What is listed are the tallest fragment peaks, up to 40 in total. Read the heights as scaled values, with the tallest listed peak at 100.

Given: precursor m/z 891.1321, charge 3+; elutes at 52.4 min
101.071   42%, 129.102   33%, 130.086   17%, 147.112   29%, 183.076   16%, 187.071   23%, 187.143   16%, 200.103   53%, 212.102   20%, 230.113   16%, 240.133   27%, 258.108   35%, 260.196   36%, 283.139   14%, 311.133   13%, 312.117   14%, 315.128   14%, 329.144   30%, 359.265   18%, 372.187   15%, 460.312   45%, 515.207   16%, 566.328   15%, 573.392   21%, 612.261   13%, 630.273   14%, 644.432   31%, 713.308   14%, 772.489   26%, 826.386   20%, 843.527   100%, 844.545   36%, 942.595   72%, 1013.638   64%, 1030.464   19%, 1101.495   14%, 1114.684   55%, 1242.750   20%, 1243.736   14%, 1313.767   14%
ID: EKNEETIADAQEAQTAVAQALTVLK (99%)
Formula: C113H191N31O43; Matched intensity: 87%; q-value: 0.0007; Measured neutral mass: 2670.374 Da
Peak identities:
mz,ion
843.527,y8
942.595,y9
1013.638,y10
1114.684,y11
200.103,int. AQ
460.312,y4
101.071,immonium Q
260.196,y2
258.108,int. QE
129.102,y1-H2O
644.432,y6
329.144,int. AQE
147.112,y1
240.133,b2-H2O
772.489,y7
187.071,int. AD
573.392,y5
826.386,b7-H2O
1242.750,y12
212.102,int. QT-H2O
1030.464,b9
359.265,y3
130.086,y1-NH3
230.113,int. QT
372.187,b3
1101.495,b10
315.128,int. DAQ
630.273,b5
713.308,b6-H2O
1313.767,y13
612.261,b5-H2O
311.133,int. AQE-H2O

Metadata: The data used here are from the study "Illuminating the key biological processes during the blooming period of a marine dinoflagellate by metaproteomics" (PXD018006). The sample is from Prorocentrum donghaiense. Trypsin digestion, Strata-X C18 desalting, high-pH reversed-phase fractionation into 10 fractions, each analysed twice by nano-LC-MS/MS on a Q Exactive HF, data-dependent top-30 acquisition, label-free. Proteins were subjected to digestion with trypsin. For these measurements the instrument was Q Exactive HF and fragmentation was done by HCD.